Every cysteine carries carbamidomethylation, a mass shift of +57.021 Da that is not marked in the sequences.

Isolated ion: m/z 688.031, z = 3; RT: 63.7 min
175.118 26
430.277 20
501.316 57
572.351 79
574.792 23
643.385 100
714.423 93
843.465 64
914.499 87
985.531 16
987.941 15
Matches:
#1 VKQAQHAANEAAEAAAAALAR (0.90)
Monoisotopic mass: 2061.0715 Da
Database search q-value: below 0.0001
Measured neutral mass: 2061.071 Da
Marked peaks:
175.118 26 y1
430.277 20 y4
501.316 57 y5
572.351 79 y6
574.792 23 b11++
643.385 100 y7
714.423 93 y8
843.465 64 y9
914.499 87 y10
985.531 16 y11
987.941 15 unknown

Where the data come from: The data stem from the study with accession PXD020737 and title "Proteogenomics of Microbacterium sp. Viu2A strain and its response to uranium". Sample from Microbacterium sp. Sample conditions: strain: Viu2A. Enzymatic digestion was performed using trypsin. Mass spectrometer: Q Exactive HF.